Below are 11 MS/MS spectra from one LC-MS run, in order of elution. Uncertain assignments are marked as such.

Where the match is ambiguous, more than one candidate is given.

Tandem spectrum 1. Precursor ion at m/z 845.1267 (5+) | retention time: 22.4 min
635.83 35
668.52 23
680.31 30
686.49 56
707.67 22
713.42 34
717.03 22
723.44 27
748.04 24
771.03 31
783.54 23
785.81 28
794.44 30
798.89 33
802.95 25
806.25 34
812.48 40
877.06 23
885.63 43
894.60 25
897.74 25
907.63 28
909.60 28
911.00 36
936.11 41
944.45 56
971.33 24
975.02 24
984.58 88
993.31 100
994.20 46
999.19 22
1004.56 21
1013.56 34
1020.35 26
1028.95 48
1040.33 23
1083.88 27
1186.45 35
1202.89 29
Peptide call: TLDHDRC[Carbamidomethyl]DQHTDC[Carbamidomethyl]YSC[Carbamidomethyl]TAN[Deamidated]TNDC[Carbamidomethyl]HWC[Carbamidomethyl]NDHC[Carbamidomethyl]VPR
Conf.: less likely
Other contenders: TLDHDRC[Carbamidomethyl]DQHTDC[Carbamidomethyl]YSC[Carbamidomethyl]TANTNDC[Carbamidomethyl]HWC[Carbamidomethyl]N[Deamidated]DHC[Carbamidomethyl]VPR (less likely); TLDHDRC[Carbamidomethyl]DQHTDC[Carbamidomethyl]YSC[Carbamidomethyl]TANTNDC[Carbamidomethyl]HWC[Carbamidomethyl]NDHC[Carbamidomethyl]VPR selected as M+1 (less likely); TLDHDRC[Carbamidomethyl]DQHTDC[Carbamidomethyl]YSC[Carbamidomethyl]TANTN[Deamidated]DC[Carbamidomethyl]HWC[Carbamidomethyl]NDHC[Carbamidomethyl]VPR (less likely)
Observed mass: 4220.597 Da
Peak identities (first sequence):
- y5, 668.52
- y6, 783.54
- y11 2+, 771.03
- y13 2+, 885.63
- y14 2+, 936.11
- y16 2+, 1028.95
- y16 3+, 686.49
- y19 2+, 1202.89
- b8, 1013.56
- b12 2+, 748.04
- b14 2+, 909.60
- b17 2+, 1083.88
- y8-NH3, 1040.33

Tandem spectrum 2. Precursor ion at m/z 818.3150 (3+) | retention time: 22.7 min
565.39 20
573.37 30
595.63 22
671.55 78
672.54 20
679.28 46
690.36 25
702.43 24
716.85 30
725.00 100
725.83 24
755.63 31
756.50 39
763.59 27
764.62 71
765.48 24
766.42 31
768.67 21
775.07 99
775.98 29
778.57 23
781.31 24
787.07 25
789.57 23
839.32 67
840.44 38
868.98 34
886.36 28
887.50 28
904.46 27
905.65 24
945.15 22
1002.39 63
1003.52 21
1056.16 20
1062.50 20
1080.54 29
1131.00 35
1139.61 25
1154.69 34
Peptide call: QHM[Oxidation]DSDSSPSSSSTYC[Carbamidomethyl]NQMMR selected as M+1
Conf.: more likely than not
Observed mass: 2451.923 Da (M+1 peak)
Peak identities:
- y4, 565.39
- y5, 679.28
- y6, 839.32
- y7, 1002.39
- y13 2+, 775.07
- b8, 904.46
- b20 2+, 1139.61
- b8-H2O, 886.36
- b14-H2O 2+, 716.85
- y6 isotope, 840.44
- y7 isotope, 1003.52

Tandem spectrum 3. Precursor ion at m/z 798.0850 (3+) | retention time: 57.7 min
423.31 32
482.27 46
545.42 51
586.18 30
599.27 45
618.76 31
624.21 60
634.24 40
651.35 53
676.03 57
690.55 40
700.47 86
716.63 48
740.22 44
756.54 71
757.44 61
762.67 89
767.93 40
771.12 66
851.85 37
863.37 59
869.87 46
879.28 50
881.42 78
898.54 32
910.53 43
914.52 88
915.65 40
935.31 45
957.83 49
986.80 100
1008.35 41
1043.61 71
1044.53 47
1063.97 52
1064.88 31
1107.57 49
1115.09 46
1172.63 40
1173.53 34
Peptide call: PRDIPTNSPELEETLTHTITK
Conf.: highly likely
Precursor error: +2.1 ppm; Observed mass: 2391.233 Da
Peak identities:
- y5, 599.27
- y6, 700.47
- y8, 914.52
- y9, 1043.61
- y10, 1172.63
- y13 2+, 756.54
- b4, 482.27
- b8, 881.42
- b10, 1107.57
- y8 isotope, 915.65
- y9 isotope, 1044.53
- y10 isotope, 1173.53

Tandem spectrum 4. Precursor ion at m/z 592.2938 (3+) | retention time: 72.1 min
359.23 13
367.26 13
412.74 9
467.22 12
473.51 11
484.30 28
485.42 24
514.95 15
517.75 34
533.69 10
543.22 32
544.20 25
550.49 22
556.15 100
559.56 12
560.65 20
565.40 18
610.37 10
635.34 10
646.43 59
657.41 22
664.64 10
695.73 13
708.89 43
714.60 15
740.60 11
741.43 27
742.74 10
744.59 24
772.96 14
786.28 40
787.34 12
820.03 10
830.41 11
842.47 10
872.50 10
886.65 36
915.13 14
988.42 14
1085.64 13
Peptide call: PIC[Carbamidomethyl]LPC[Carbamidomethyl]TM[Oxidation]EANLALR
Conf.: highly likely
Precursor error: +1.1 ppm; Observed mass: 1773.860 Da
Peak identities:
- y3, 359.23
- y6, 657.41
- y7, 786.28
- y8 2+, 467.22
- y9 2+, 517.75
- y11 2+, 646.43
- b4, 484.30
- b6, 741.43
- b7, 842.47
- b12 2+, 708.89
- b13 2+, 744.59
- b7-H2O 2+, 412.74
- y7 isotope, 787.34

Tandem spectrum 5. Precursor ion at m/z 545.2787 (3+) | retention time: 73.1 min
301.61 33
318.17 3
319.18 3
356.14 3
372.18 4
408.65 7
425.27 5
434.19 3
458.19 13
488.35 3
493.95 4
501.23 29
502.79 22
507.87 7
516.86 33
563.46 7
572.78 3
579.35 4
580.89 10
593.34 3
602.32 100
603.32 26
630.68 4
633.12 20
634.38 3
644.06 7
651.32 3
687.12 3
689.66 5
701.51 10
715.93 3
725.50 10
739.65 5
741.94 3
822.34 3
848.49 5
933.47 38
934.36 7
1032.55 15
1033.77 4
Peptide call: ALYWVN[Deamidated]GQVPDGVSK
Conf.: more likely than not
Other contenders: ALYWVNGQ[Deamidated]VPDGVSK (less likely)
Positional isomers that this scan does not fully resolve.
Observed mass: 1632.814 Da
Peak identities (first sequence):
- y6, 602.32
- y6 2+, 301.61
- y10 2+, 501.23
- y12 2+, 644.06
- y13 2+, 725.50
- b8, 933.47
- b9, 1032.55
- b9 2+, 516.86
- b12 2+, 651.32
- y4-H2O, 372.18
- y5-NH3, 488.35
- b8-H2O 2+, 458.19
- b9-H2O 2+, 507.87
- y6 isotope, 603.32
- b8 isotope, 934.36

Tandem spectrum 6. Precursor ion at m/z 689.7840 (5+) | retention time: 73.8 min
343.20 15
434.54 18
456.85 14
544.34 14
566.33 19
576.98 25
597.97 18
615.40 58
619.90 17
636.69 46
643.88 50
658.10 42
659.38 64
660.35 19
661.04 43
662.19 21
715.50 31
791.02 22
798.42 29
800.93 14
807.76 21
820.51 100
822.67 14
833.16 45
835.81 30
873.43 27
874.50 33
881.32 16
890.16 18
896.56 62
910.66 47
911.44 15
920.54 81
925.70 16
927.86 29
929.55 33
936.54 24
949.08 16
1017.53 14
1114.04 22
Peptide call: KKTDELPQLVTLPHPNLHGPEILDVPSTVQK selected as M+1
Conf.: less likely
Other contenders: KKTDELPQLVTLPHPN[Deamidated]LHGPEILDVPSTVQK (less likely)
Observed mass: 3443.884 Da (M+1 peak)
Peak identities (first sequence):
- y6, 659.38
- y8, 873.43
- y18 3+, 661.04
- y23 3+, 835.81
- y25 3+, 910.66
- b6, 715.50
- b10 2+, 576.98
- b14 2+, 800.93
- b22 3+, 820.51
- b24 3+, 896.56
- b25 3+, 929.55
- y5-H2O, 544.34
- y6 isotope, 660.35

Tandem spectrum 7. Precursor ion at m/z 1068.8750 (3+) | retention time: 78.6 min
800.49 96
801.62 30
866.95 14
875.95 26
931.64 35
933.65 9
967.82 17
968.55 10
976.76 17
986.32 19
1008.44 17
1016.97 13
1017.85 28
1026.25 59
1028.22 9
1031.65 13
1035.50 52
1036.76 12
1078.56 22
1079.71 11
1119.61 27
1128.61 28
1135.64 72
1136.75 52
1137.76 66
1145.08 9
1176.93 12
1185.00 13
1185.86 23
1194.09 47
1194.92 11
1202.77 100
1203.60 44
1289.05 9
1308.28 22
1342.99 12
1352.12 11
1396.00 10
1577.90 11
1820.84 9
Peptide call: HQGTITVNEEGTQATTVTTVGFMPLSTQVR selected as M+1
Conf.: about even
Other contenders: HQGTITVN[Deamidated]EEGTQATTVTTVGFMPLSTQVR (less likely)
The extra dalton could be deamidation or an isotope peak.
Observed mass: 3203.603 Da (M+1 peak)
Peak identities (first sequence):
- y7, 800.49
- y8, 931.64
- y9, 1078.56
- y10, 1135.64
- y22 2+, 1176.93
- b20 2+, 1035.50
- b23 2+, 1202.77
- b19-H2O 2+, 976.76
- b20-H2O 2+, 1026.25
- y7 isotope, 801.62
- y9 isotope, 1079.71
- y10 isotope, 1136.75

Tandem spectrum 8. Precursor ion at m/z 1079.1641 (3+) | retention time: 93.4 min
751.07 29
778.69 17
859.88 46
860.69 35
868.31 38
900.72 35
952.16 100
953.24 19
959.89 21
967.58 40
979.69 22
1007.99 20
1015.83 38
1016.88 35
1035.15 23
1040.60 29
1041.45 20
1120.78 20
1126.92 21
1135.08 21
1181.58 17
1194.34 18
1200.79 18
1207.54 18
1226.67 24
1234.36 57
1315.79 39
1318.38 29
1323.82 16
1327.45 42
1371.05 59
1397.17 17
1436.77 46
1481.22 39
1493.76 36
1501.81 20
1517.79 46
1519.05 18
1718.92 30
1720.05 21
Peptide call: DGWHSWPIAHQW[Oxidation]PQGPSAVDAAFSWEEK
Conf.: less likely
Other contenders: DGWHSWP[Oxidation]IAHQWPQGPSAVDAAFSWEEK (less likely); DGWHSWPIAH[Oxidation]QWPQGPSAVDAAFSWEEK (less likely); DGWHSW[Oxidation]PIAHQWPQGPSAVDAAFSWEEK (less likely)
Positional isomers that this scan does not fully resolve.
Observed mass: 3234.470 Da
Peak identities (first sequence):
- y8, 967.58
- y10, 1181.58
- y13, 1436.77
- y14, 1493.76
- y16, 1718.92
- y16 2+, 859.88
- y22 2+, 1234.36
- y23 2+, 1327.45
- y24 2+, 1371.05
- y25 3+, 959.89
- b8, 979.69
- b11, 1315.79
- b12, 1517.79
- b15 2+, 900.72
- b20 2+, 1135.08
- y23-H2O 2+, 1318.38
- y16 isotope, 1720.05

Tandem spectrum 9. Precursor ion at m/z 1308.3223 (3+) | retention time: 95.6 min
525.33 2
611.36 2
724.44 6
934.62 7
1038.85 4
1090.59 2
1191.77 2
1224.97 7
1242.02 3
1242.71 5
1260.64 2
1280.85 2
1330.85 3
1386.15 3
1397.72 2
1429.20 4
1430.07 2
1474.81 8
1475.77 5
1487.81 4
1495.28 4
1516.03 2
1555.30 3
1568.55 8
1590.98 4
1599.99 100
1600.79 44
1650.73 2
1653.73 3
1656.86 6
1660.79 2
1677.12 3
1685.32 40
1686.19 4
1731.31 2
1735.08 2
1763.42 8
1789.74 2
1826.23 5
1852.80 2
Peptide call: not identified
Observed mass: 3921.945 Da

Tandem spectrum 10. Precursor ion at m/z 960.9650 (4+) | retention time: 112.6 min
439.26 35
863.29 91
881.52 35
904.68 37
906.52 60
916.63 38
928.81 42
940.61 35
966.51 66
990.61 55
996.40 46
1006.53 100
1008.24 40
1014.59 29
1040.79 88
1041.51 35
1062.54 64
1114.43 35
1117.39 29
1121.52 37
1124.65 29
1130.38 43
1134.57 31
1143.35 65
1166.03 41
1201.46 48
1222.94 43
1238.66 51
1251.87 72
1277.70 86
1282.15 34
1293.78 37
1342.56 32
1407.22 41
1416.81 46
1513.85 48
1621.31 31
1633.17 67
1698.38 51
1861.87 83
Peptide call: ISITERSC[Carbamidomethyl]DGAAGLPEVPAESSSSPPGSEVASLTQPEK
Conf.: about even
Observed mass: 3839.831 Da
Peak identities:
- y13, 1342.56
- b9, 1062.54
- b22 2+, 1114.43
- b24 2+, 1201.46

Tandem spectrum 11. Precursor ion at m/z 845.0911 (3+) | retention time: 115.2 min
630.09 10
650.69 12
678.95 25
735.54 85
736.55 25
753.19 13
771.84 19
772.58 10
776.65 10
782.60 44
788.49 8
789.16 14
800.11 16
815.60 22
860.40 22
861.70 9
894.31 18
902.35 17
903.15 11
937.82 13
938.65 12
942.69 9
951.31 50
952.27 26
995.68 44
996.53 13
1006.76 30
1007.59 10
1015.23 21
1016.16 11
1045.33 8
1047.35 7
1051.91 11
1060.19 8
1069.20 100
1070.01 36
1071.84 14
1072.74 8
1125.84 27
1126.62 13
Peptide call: EFNLQNM[Oxidation]GLPDFHIPENLFLK selected as M+1
Conf.: less likely
Other contenders: EFNLQNM[Oxidation]GLPDFHIPEN[Deamidated]LFLK (less likely)
Observed mass: 2532.251 Da (M+1 peak)
Peak identities (first sequence):
- y7, 860.40
- y12 2+, 735.54
- y15 2+, 894.31
- y16 2+, 951.31
- y17 2+, 1015.23
- y18 2+, 1071.84

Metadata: The origin of the sample is Homo sapiens. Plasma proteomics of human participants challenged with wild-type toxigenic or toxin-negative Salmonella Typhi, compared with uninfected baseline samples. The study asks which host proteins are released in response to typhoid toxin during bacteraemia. Conditions of this sample: material: blood plasma, immunodepleted of 14 abundant proteins. The protease used was trypsin. Instrument: LTQ Orbitrap Elite; fragmentation: CID. Fragment tolerance: 0.5 m/z.